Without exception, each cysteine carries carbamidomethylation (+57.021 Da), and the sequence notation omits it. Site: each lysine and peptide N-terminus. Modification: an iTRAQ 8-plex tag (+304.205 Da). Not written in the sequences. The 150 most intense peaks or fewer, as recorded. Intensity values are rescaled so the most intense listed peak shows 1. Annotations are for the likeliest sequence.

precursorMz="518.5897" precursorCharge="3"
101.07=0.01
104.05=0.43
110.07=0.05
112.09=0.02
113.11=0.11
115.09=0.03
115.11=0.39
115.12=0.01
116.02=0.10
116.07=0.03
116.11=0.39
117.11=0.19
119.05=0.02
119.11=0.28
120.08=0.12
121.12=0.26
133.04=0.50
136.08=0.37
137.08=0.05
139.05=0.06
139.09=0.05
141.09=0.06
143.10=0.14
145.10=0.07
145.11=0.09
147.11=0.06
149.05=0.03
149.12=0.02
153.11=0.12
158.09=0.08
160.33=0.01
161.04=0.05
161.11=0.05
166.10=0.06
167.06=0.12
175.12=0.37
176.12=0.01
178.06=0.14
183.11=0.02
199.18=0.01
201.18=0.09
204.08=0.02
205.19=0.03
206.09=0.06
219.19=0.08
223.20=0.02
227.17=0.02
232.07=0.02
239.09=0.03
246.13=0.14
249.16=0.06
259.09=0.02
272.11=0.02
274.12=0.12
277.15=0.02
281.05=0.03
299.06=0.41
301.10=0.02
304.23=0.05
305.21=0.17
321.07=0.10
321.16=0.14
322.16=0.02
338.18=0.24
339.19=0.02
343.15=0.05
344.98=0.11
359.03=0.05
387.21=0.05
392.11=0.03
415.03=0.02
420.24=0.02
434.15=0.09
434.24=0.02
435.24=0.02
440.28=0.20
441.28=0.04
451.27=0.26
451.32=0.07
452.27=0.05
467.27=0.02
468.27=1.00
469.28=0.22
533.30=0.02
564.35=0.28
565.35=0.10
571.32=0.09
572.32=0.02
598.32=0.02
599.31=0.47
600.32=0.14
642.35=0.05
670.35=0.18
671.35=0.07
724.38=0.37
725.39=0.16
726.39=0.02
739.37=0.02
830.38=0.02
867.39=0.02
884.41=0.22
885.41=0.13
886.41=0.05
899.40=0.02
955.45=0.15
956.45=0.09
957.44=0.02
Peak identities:
y1 +R: 175.12
y2 +Y: 338.18
y3 +L: 451.27
y4 +L: 564.35
y5 +C: 724.38
y6 +C: 884.41
y7 +A: 955.45
b1 +Y: 468.27
b2 +M: 599.31
b3 +A: 670.35
b4 +C: 830.38
y1-17: 158.09
y2-17: 321.16
y3-17: 434.24
y6-17: 867.39
a1: 440.28
a2: 571.32
a3: 642.35
internal-LL-28: 199.18
internal-AC-28: 204.08
internal-LL: 227.17
internal-AC: 232.07
internal-CL-28: 246.13
internal-LY-28: 249.16
internal-CL: 274.12
internal-LY: 277.15
internal-CC: 321.07
internal-CLL: 387.21
internal-ACC: 392.11
internal-CCL: 434.15
M immonium: 104.05
R-17 immonium: 112.09
C(cam) immonium: 133.04
Y immonium: 136.08
reporter ion: 113.11
reporter ion: 115.11
reporter ion: 115.12
reporter ion: 116.11
reporter ion: 117.11
reporter ion: 119.11
reporter ion: 121.12
Y immonium isotope: 137.08
y1 isotope: 176.12
y2-17 isotope: 322.16
y2 isotope: 339.19
a1 isotope: 441.28
y3 isotope: 452.27
b1 isotope: 469.28
y4 isotope: 565.35
a2 isotope: 572.32
b2 isotope: 600.32
y5 isotope: 725.39
y5 2nd isotope: 726.39
y6 isotope: 885.41
y6 2nd isotope: 886.41
y7 isotope: 956.45
Candidates: {"YMACCLLYR": "99%"}
Mods: only the fixed ones
Monoisotopic mass: 1552.7507 Da
Error: -2.2 ppm
Explained intensity: 74%
Bonds covered: 8 of 8
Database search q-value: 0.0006
Neutral mass: 1552.747 Da

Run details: Peptides were produced with trypsin as the protease. Run on Q Exactive.